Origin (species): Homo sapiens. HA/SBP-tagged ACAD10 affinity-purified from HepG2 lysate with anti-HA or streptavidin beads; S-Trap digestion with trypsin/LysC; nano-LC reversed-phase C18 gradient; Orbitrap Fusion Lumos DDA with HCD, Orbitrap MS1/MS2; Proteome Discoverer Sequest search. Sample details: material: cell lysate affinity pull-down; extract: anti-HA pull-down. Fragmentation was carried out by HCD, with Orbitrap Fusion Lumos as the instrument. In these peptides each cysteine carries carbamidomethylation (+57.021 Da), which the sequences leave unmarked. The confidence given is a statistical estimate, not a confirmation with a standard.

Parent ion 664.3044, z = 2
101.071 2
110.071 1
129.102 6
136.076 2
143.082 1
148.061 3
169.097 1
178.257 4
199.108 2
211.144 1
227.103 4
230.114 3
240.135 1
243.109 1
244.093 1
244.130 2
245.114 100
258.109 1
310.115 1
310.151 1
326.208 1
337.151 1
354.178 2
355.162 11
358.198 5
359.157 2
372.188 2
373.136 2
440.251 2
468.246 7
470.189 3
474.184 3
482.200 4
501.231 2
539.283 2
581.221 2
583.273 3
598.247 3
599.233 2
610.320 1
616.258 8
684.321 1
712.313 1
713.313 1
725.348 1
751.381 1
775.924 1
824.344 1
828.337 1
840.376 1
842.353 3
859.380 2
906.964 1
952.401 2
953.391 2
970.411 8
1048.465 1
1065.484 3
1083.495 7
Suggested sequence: AATQEDPEQLPE (prob. 99%)
Modified residues: none | Chemical formula: C55H86N14O24 | Monoisotopic mass: 1326.5939 Da | Precursor mass error: +0.2 ppm | Intensity explained: 80% | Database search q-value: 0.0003 | Protein: U3 small nucleolar RNA-associated protein 14 homolog A (UTP14A, Q9BVJ6) | Organism: Homo sapiens
Explained peaks: 101.071 imm. Q, 143.082 b2, 148.061 y1, 211.144 internal LP, 227.103 y2-H2O, 230.114 internal TQ, 244.130 b3, 245.114 y2, 258.109 internal QE, 354.178 b4-H2O, 355.162 b4-NH3, 358.198 y3, 359.157 internal TQE, 372.188 b4, 373.136 internal QED, 468.246 y4-H2O, 470.189 internal QEDP, 474.184 internal TQED, 501.231 b5, 598.247 b6-H2O, 599.233 b6-NH3, 616.258 b6, 713.313 b7, 824.344 b8-H2O, 842.353 b8, 952.401 b9-H2O, 953.391 b9-NH3, 970.411 b9, 1065.484 b10-H2O, 1083.495 b10